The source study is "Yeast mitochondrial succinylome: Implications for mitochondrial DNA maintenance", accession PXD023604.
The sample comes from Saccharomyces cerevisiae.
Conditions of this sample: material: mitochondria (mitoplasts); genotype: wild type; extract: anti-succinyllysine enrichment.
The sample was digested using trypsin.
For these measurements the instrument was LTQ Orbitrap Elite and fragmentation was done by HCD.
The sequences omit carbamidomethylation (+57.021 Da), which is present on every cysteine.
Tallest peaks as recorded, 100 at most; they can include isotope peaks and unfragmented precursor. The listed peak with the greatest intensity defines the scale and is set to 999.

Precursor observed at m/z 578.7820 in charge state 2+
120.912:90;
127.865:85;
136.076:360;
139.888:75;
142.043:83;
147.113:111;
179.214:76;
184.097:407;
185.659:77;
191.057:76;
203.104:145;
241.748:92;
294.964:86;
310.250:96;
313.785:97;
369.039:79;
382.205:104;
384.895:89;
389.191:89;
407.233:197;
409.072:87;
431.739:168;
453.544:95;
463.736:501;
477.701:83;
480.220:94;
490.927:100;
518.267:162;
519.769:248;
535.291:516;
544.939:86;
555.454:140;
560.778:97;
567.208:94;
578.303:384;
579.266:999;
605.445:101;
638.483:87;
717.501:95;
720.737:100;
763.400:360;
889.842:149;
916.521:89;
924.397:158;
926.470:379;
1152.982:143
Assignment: ETYK[+100.0160]QM[+15.9949]LK
Conf.: good
Molecular formula: C50H81N11O18S
Calculated monoisotopic mass: 1155.5482 Da
Share of listed intensity explained: 37%
Cleavages seen: 5 of 7
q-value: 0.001
From protein: Ferrochelatase, mitochondrial (HEM15, P16622)
Residues: 144-151
Protein's organism: Saccharomyces cerevisiae
Observed mass: 1155.549 Da
Termini: one end was not made by the enzyme
What each peak is: 147.113 (y1); 407.233 (y3); 535.291 (y4); 763.400 (y5); 382.205 (y5++); 926.470 (y6); 463.736 (y6++); 518.267 (y4-NH3); 431.739 (y6-CH4SO++); 203.104 (a2); 136.076 (imm(Y))